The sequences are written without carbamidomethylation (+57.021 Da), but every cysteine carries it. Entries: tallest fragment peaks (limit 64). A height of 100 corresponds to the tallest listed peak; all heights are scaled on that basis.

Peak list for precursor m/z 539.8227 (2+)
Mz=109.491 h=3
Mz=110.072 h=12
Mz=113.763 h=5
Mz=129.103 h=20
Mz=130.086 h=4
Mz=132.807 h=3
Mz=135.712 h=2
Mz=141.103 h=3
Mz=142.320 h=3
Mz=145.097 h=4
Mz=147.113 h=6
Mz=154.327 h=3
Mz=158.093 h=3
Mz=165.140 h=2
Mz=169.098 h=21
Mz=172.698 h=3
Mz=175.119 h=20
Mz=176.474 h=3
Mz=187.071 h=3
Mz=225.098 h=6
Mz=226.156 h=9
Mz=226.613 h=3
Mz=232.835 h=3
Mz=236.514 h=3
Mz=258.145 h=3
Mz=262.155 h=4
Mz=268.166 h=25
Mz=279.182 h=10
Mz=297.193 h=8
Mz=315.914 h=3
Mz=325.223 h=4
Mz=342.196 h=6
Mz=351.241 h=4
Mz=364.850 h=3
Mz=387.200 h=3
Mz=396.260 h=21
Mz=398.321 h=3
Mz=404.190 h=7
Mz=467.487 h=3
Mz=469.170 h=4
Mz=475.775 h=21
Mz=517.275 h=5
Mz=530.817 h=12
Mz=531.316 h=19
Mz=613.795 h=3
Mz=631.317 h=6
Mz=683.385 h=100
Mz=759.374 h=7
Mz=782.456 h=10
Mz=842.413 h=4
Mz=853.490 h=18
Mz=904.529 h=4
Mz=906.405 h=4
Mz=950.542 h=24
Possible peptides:
1. KPAVPAKPDR, probability 0.99
Modified residues: none
Chemical formula: C48H83N15O13
Mass error: +1.3 ppm
Share of listed intensity explained: 68%
Bonds covered: 6 of 9
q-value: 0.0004
Protein: proton-translocating NAD(P)(+) transhydrogenase (pntAb, P96833)
What each peak is:
Mz=109.491 h=3 ion=unassigned
Mz=110.072 h=12 ion=unassigned
Mz=113.763 h=5 ion=unassigned
Mz=129.103 h=20 ion=unassigned
Mz=130.086 h=4 ion=unassigned
Mz=132.807 h=3 ion=unassigned
Mz=135.712 h=2 ion=unassigned
Mz=141.103 h=3 ion=internal PA-28
Mz=142.320 h=3 ion=unassigned
Mz=145.097 h=4 ion=unassigned
Mz=147.113 h=6 ion=unassigned
Mz=154.327 h=3 ion=unassigned
Mz=158.093 h=3 ion=y1-17
Mz=165.140 h=2 ion=unassigned
Mz=169.098 h=21 ion=internal PA
Mz=172.698 h=3 ion=unassigned
Mz=175.119 h=20 ion=y1
Mz=176.474 h=3 ion=unassigned
Mz=187.071 h=3 ion=unassigned
Mz=225.098 h=6 ion=unassigned
Mz=226.156 h=9 ion=b2
Mz=226.613 h=3 ion=unassigned
Mz=232.835 h=3 ion=unassigned
Mz=236.514 h=3 ion=unassigned
Mz=258.145 h=3 ion=unassigned
Mz=262.155 h=4 ion=unassigned
Mz=268.166 h=25 ion=internal PAV
Mz=279.182 h=10 ion=b3-18
Mz=297.193 h=8 ion=b3
Mz=315.914 h=3 ion=unassigned
Mz=325.223 h=4 ion=unassigned
Mz=342.196 h=6 ion=y6^2
Mz=351.241 h=4 ion=unassigned
Mz=364.850 h=3 ion=unassigned
Mz=387.200 h=3 ion=y3
Mz=396.260 h=21 ion=b4
Mz=398.321 h=3 ion=unassigned
Mz=404.190 h=7 ion=unassigned
Mz=467.487 h=3 ion=unassigned
Mz=469.170 h=4 ion=unassigned
Mz=475.775 h=21 ion=y9^2
Mz=517.275 h=5 ion=unassigned
Mz=530.817 h=12 ion=prec-18^2
Mz=531.316 h=19 ion=prec-17^2
Mz=613.795 h=3 ion=unassigned
Mz=631.317 h=6 ion=unassigned
Mz=683.385 h=100 ion=y6
Mz=759.374 h=7 ion=unassigned
Mz=782.456 h=10 ion=y7
Mz=842.413 h=4 ion=unassigned
Mz=853.490 h=18 ion=y8
Mz=904.529 h=4 ion=b9
Mz=906.405 h=4 ion=unassigned
Mz=950.542 h=24 ion=y9

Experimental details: Species in the dataset: Homo sapiens and Mycobacterium tuberculosis H37Rv. Sample details: material: exhaled breath condensate; extract: total protein, trypsin digest. Enzymatic digestion was performed using trypsin. Source instrument: Q Exactive HF-X.